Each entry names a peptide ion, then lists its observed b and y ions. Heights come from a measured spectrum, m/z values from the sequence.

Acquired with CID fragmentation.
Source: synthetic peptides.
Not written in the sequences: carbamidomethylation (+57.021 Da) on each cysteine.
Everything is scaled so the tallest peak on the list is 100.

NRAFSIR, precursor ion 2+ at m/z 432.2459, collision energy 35
{175.119, 79.0} y1|{271.151, 31.0} b2
{288.203, 14.0} y2|{297.174, 2.0} y5++
{342.188, 6.0} b3|{345.190, 4.0} b6++
{375.235, 41.0} y3|{489.257, 22.0} b4
{522.303, 48.0} y4|{576.289, 52.0} b5
{593.341, 100.0} y5|{689.373, 88.0} b6
{749.442, 4.0} y6

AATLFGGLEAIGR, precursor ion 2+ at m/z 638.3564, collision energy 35
{232.140, 20.7} y2|{244.129, 4.9} b3
{329.698, 4.9} y6++|{345.224, 13.4} y3
{357.213, 9.8} b4|{358.208, 3.7} y7++
{386.719, 2.4} y8++|{416.262, 26.8} y4
{460.253, 7.3} y9++|{504.282, 26.8} b5
{516.795, 18.3} y10++|{545.304, 34.2} y5
{561.303, 11.0} b6|{567.319, 29.3} y11++
{602.838, 9.8} y12++|{618.325, 8.5} b7
{658.388, 11.0} y6|{715.410, 30.5} y7
{731.409, 13.4} b8|{772.431, 100.0} y8
{860.451, 17.1} b9|{919.500, 72.0} y9
{931.488, 13.4} b10|{1032.584, 19.5} y10
{1044.572, 39.0} b11|{1101.594, 3.7} b12
{1133.631, 2.4} y11

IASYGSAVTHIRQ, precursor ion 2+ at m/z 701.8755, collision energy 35
{272.160, 4.0} b3|{303.178, 22.0} y2
{412.741, 3.0} y7++|{416.262, 22.0} y3
{435.224, 1.0} b4|{456.257, 4.0} y8++
{484.767, 13.0} y9++|{492.245, 3.0} b5
{494.248, 1.0} b10++|{550.790, 3.0} b11++
{553.320, 42.0} y4|{566.299, 32.0} y10++
{579.277, 2.0} b6|{609.815, 100.0} y11++
{628.841, 80.0} b12++|{645.333, 42.0} y12++
{650.314, 6.0} b7|{654.368, 91.0} y5
{749.383, 8.0} b8|{753.437, 40.0} y6
{824.474, 24.0} y7|{850.430, 3.0} b9
{911.506, 26.0} y8|{968.527, 67.0} y9
{987.489, 17.0} b10|{1100.573, 27.0} b11
{1131.591, 9.0} y10|{1218.623, 10.0} y11
{1256.675, 2.0} b12